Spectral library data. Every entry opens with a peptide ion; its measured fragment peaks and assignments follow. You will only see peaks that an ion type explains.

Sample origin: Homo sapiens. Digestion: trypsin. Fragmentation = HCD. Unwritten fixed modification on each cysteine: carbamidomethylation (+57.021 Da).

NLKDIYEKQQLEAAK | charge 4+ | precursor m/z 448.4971
129.103 496 y1-H2O
130.087 139 y1-NH3
136.076 999 immonium Y
147.113 311 y1
200.140 332 a2
201.125 89 y2-NH3
218.150 209 y2
228.135 113 b2
289.188 504 y3
339.204 90 b3-NH3
357.215 54 internal LKD
385.216 68 y7-H2O^2
400.219 367 y4-H2O
403.217 125 y10^3
418.230 851 y4
454.230 360 b4-NH3
458.271 264 y8^2
471.257 263 b4
513.783 493 y9-H2O^2
521.952 300 y13^3
522.789 713 y9^2
531.318 192 y5
558.295 71 b9-NH3^2
559.646 158 y14^3
559.980 210 y14^3+i
566.803 132 b9^2
567.311 175 b5-NH3
584.343 448 b5
595.811 110 y10-NH3^2
604.321 565 y10^2
622.322 138 b10-NH3^2
630.834 266 b10^2
659.379 93 y6
718.376 176 y12^2
770.411 76 y7-NH3
787.429 161 y7
Confidence: near certain